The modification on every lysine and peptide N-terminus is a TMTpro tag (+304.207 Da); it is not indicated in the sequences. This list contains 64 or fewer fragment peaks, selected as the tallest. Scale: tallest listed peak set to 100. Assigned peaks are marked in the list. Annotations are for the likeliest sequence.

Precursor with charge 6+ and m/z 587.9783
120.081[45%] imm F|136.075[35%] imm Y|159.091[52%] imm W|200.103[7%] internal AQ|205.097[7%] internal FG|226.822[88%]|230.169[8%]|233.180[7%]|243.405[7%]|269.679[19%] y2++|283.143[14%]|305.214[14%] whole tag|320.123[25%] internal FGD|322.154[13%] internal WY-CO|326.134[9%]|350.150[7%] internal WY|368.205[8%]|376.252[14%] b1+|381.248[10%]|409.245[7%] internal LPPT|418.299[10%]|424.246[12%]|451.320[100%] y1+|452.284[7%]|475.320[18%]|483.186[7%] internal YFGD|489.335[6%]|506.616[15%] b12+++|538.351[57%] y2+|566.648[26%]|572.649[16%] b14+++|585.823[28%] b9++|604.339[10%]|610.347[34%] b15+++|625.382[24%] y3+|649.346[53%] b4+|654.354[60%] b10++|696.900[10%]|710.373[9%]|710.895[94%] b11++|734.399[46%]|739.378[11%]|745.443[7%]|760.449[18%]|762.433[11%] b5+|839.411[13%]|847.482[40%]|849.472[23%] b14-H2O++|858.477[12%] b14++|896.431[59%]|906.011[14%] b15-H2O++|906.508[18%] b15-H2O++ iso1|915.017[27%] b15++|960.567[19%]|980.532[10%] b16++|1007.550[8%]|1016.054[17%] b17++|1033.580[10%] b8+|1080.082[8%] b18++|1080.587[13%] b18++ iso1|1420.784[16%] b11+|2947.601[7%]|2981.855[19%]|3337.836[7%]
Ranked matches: {"ATGDIATVHHLPPTLMAQWYFGDASSK": "99%"}
PTMs: only the fixed ones
Chemical formula: C148[13C]14H246N36[15N]4O45S
Monoisotopic mass: 3521.8263 Da
Explained intensity: 64%
Bond coverage: 16 of 26
Neutral mass: 3521.826 Da
Order taken from the database: T2-D4, A6-V8, P13-T14, W19-A24

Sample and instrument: Peptides were generated by digestion with trypsin. MS instrument: Orbitrap Fusion Lumos.